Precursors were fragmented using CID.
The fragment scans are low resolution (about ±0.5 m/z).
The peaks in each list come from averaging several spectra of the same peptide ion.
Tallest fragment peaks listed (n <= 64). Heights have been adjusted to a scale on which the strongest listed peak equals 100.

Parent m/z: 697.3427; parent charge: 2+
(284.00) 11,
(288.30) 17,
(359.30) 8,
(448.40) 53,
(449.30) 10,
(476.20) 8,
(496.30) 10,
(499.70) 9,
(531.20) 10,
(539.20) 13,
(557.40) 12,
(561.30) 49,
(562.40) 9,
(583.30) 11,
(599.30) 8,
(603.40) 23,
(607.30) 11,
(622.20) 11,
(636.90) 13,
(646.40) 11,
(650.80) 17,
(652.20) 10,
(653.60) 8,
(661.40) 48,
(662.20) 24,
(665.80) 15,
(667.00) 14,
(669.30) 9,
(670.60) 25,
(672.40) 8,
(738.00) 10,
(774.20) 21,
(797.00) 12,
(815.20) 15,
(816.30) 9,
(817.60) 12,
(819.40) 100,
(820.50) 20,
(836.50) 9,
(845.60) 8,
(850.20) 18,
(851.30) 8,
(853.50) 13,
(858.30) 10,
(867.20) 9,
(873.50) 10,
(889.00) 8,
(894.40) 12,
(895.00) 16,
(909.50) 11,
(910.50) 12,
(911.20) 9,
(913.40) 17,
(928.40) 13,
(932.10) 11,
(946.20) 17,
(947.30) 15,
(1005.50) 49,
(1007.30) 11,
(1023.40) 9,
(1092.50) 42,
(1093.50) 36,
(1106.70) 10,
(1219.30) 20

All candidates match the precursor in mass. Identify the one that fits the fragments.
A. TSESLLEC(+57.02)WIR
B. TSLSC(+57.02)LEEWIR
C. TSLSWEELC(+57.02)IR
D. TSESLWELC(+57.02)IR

C, peptide TSLSWEELC(+57.02)IR.

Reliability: 99%
Peak labels: {"y2": 288.30, "y3": 448.40, "y3+i": 449.30, "y4": 561.30, "y4+i": 562.40, "y9^2": 603.40, "y6": 819.40, "y6+i": 820.50, "b8-H2O": 928.40, "y7": 1005.50, "y8": 1092.50, "y8+i": 1093.50}